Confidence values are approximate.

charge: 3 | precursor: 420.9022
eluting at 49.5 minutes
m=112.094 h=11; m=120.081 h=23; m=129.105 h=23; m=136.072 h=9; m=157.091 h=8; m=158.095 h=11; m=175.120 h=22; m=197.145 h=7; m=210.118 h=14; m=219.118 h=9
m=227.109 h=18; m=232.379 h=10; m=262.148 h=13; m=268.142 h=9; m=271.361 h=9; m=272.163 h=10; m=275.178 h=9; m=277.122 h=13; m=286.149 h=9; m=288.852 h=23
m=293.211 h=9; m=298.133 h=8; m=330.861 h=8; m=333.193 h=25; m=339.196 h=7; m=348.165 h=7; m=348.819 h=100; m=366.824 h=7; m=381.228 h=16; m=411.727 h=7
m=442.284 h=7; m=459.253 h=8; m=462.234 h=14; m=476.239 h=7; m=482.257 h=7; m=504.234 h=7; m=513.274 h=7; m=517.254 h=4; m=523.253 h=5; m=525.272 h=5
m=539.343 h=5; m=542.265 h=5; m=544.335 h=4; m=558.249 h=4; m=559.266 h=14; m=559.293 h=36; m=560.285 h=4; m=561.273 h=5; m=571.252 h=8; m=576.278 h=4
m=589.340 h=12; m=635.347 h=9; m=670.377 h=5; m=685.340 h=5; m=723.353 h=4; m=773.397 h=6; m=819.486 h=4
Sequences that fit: {"LKAFELPEASR": 0.99}
Explained intensity: 26%; Cleavages seen: 6 of 10; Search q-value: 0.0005; Protein: DNA gyrase subunit A (gyrA, Q8NUC6); Residues: 575-585; Residues whose order the peaks leave open: L1-E5
Peak labels: immonium F 120.081 | y1-NH3 158.095 | y1 175.120 | y2 262.148 | y3 333.193 | b4-H2O 442.284 | y4 462.234 | y5-NH3 542.265 | y5 559.293 | b5 589.340

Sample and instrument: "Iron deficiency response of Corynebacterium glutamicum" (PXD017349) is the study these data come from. The sample was taken from Corynebacterium glutamicum ATCC 13032. The digesting enzyme was trypsin. Data acquired on TripleTOF 6600.